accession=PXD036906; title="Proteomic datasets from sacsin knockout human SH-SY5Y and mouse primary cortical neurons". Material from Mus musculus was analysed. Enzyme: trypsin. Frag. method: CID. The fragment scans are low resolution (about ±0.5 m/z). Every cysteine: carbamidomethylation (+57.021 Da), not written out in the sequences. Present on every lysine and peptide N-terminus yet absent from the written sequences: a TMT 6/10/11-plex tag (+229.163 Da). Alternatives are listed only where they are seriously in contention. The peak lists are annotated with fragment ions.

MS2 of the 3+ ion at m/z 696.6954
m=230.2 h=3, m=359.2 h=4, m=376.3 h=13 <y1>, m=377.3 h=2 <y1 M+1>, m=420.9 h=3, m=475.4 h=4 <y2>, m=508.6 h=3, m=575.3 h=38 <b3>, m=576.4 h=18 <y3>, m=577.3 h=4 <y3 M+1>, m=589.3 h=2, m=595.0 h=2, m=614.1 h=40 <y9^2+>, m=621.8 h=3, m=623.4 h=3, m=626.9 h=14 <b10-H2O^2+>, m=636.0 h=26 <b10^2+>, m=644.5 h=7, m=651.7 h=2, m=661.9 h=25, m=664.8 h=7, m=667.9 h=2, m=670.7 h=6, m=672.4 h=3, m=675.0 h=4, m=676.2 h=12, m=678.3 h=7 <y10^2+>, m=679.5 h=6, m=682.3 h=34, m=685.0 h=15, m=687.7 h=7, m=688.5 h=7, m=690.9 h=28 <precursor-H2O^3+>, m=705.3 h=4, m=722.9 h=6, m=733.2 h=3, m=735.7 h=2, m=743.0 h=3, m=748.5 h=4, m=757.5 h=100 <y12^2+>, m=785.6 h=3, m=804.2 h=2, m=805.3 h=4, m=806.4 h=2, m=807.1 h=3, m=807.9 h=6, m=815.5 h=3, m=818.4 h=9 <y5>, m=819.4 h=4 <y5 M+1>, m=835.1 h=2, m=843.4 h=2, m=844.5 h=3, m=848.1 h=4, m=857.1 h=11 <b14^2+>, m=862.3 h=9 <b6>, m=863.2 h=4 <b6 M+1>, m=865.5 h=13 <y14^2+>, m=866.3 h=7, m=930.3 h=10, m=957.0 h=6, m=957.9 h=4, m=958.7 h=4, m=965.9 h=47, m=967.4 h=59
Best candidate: ETDGTEGTVEIETVK with a sodium ion in place of a proton (+21.982 Da) (unlocalised)
P(correct): 90%
From protein: Protein phosphatase 1E (Ppm1e, Q80TL0)
Position in protein: 183-197
Taxon: Mus musculus